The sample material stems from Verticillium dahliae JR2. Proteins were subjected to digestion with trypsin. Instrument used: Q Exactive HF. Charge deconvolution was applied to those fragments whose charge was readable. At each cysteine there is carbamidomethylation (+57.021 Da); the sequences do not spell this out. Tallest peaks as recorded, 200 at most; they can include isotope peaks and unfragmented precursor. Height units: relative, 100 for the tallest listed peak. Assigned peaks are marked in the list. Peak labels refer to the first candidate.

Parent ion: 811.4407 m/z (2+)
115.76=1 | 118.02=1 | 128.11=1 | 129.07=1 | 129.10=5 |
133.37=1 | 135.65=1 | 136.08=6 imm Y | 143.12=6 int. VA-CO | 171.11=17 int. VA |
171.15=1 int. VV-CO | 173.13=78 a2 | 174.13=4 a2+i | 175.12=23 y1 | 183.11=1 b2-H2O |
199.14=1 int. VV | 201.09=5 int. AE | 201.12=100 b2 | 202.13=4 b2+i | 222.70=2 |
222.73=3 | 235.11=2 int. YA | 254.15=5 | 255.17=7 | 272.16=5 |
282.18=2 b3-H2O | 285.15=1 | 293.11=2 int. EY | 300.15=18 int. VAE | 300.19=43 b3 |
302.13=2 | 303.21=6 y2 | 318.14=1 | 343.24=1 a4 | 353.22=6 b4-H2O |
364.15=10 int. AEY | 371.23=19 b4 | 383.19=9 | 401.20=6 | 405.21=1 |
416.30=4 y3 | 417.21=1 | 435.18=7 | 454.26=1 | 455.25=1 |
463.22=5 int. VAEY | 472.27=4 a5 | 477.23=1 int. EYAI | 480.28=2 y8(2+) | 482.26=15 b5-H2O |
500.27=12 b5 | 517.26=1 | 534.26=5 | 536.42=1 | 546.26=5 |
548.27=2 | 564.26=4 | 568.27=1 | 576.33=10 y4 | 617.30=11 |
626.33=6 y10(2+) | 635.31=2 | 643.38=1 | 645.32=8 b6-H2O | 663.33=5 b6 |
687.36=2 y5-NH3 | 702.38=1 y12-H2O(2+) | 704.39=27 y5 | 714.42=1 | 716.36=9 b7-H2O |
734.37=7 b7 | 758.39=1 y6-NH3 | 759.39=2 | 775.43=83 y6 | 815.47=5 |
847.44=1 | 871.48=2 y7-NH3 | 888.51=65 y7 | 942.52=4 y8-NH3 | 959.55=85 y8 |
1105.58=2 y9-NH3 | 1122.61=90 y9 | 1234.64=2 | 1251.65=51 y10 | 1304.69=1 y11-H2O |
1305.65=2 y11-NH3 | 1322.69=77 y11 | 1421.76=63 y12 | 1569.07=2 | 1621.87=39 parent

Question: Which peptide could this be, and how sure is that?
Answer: TVVAEYAIAQCLKR
Confidence: high
Other possibilities: n/a

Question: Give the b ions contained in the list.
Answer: b2, b3, b4, b5, b6 and b7.

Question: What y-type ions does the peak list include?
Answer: y1, y2, y3, y4, y5, y6, y7, y8, y9, y10, y11 and y12.